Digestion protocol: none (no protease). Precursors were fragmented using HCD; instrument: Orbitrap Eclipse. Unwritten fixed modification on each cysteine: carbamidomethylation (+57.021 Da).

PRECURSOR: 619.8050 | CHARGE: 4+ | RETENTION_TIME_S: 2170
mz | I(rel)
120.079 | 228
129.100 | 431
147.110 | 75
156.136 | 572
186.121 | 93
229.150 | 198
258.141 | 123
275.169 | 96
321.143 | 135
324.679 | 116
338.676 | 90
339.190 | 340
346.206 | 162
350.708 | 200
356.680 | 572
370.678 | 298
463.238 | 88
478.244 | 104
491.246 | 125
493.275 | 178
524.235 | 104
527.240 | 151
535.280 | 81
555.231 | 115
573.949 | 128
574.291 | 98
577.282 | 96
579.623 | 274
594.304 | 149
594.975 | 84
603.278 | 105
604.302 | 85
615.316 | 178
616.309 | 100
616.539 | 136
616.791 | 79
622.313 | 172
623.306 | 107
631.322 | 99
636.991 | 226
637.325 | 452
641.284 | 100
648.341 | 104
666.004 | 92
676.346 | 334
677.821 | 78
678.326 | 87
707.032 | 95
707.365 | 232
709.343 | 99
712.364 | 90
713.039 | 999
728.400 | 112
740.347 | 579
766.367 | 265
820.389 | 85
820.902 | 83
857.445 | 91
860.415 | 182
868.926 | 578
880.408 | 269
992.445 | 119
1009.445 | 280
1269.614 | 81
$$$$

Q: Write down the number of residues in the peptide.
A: A total of 24 residues.

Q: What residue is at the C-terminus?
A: The residue is lysine (K).

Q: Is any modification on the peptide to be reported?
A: Yes, list oxidation on M4.

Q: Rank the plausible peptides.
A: GKGM[Oxidation]HGGVPGGKQFIENGSEFAQK (0.98)

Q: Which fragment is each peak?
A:
740.347  b8
868.926  y16^2
129.100  y1-18
676.346  b8-64
370.678  b8^2
1009.445  y9
579.623  y16^3
880.408  y8
766.367  y7
120.079  imm. F
860.415  y16-17^2
493.275  y4
615.316  int(PGGKQF)
622.313  y5
346.206  y3
527.240  b5
321.143  b7^2
258.141  y2-17
992.445  y9-17
641.284  b7
709.343  y6
275.169  y2
577.282  b7-64
186.121  b2
463.238  b5-64
678.326  b14^2+i
604.302  b13^2
820.389  b9-17
1269.614  y11
677.821  b14^2
147.110  y1

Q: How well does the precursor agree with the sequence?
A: Since the calculated m/z is 619.8064, the error works out to -2.3 ppm.

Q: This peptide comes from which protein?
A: Extracellular glycoprotein lacritin (LACRT, Q9GZZ8), residues 103 to 126.

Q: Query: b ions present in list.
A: b2, b5, b7, b8, b13 and b14.